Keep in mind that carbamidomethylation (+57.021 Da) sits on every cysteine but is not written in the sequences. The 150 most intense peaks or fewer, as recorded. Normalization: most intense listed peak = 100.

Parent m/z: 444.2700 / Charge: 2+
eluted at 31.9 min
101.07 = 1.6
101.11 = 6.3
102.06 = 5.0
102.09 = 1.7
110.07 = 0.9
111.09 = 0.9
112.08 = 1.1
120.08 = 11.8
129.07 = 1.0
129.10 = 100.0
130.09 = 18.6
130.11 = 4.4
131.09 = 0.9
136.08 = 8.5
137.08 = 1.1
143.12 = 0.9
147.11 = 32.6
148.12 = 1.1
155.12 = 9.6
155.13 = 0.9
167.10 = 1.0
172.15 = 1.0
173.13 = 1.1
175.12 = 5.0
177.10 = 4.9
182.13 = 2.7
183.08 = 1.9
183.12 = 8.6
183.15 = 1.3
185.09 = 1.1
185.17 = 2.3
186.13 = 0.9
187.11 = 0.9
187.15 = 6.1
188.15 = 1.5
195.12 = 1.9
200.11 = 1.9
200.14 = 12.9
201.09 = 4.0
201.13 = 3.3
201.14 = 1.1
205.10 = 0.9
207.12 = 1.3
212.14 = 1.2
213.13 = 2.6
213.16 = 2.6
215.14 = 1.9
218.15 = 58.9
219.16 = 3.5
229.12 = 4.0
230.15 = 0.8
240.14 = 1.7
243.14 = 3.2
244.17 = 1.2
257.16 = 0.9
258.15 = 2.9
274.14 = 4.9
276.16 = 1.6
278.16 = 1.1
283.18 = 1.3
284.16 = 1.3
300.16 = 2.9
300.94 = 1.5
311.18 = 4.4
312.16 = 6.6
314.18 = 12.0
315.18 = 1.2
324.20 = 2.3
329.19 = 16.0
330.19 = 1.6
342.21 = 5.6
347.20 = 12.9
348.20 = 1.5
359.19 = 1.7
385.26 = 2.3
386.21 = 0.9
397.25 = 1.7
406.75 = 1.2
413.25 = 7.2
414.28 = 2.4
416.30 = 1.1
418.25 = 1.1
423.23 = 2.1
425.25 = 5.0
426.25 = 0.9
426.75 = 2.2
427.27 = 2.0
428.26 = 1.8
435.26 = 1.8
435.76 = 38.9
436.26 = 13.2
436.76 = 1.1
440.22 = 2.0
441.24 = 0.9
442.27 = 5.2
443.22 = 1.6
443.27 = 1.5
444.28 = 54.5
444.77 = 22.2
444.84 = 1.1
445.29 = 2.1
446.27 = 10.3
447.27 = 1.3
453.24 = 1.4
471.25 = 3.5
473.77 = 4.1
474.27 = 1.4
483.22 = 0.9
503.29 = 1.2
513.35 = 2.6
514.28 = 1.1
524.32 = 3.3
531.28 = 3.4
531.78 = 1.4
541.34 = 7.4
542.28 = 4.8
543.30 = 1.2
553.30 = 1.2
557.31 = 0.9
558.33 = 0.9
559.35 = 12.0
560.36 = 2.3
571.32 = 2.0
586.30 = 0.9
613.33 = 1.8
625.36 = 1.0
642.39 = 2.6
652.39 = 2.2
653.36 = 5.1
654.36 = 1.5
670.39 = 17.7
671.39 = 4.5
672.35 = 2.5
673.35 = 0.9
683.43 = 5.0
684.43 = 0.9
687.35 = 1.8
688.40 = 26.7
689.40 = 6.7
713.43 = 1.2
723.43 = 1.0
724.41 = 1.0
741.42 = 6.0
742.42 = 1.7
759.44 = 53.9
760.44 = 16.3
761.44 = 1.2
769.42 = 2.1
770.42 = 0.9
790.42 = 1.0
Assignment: KAELVEAK (99%)
PTMs: none
Molecular formula: C39H70N10O13
Calculated monoisotopic mass: 886.5124 Da
Precursor mass error: +14.7 ppm
Share of listed intensity explained: 71%
Bond coverage: 7 of 7
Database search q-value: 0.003
Protein: Trigger factor (tig, A0AAW9JRS1)
Residues: 272-279
Taxon: Carnobacterium maltaromaticum
Specificity: one end was not made by the enzyme
Stretches of unproven order: none
Fragment assignments: y(1) at 147.11, y(2) at 218.15, y(3) at 347.20, y(4) at 446.27, y(5) at 559.35, y(6) at 688.40, y(7) at 759.44, b(2) at 200.14, b(3) at 329.19, b(4) at 442.27, b(5) at 541.34, b(6) at 670.39, b(7) at 741.42, y(1)-H2O at 129.10, y(1)-NH3 at 130.09, y(2)-NH3 at 201.13, y(4)-H2O at 428.26, b(2)-H2O at 182.13, b(2)-NH3 at 183.12, b(3)-H2O at 311.18, b(3)-NH3 at 312.16, b(4)-NH3 at 425.25, b(4)-NH3++ at 213.13, b(5)-NH3 at 524.32, b(6)-NH3 at 653.36, a(1) at 101.11, a(2) at 172.15, a(5) at 513.35, a(6) at 642.39, a(7) at 713.43, prec-H2O++ at 435.26, prec-NH3++ at 435.76, internal AE-H2O at 183.08, internal LV-CO at 185.17, internal AE at 201.09, internal LV at 213.16, internal EL-CO at 215.14, internal VE at 229.12, internal EL at 243.14, internal VEA at 300.16, internal AEL at 314.18, internal ELV-H2O at 324.20, internal ELV at 342.21, internal AELV at 413.25, internal ELVE at 471.25, imm E at 102.06, y(1)-H2O 13C at 130.11, y(1)-NH3 13C at 131.09, y(1) 13C at 148.12, b(2) 13C at 201.14, y(2) 13C at 219.16, internal AEL 13C at 315.18, b(3) 13C at 330.19, y(3) 13C at 348.20, prec-NH3++ 13C at 436.26, prec-NH3++ 13C2 at 436.76, b(4) 13C at 443.27, y(4) 13C at 447.27, y(5) 13C at 560.36, b(6) 13C at 671.39, y(6) 13C at 689.40, y(7) 13C at 760.44, y(7) 13C2 at 761.44

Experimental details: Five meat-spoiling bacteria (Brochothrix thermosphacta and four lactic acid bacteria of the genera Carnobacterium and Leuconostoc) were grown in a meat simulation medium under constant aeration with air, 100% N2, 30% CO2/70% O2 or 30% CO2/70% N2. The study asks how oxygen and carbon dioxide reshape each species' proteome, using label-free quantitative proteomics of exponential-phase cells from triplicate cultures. Conditions of this sample: material: bacterial cells; medium: meat simulation medium; time: exponential growth phase. Digest: trypsin. Recorded with HCD fragmentation (instrument: Q Exactive HF-X).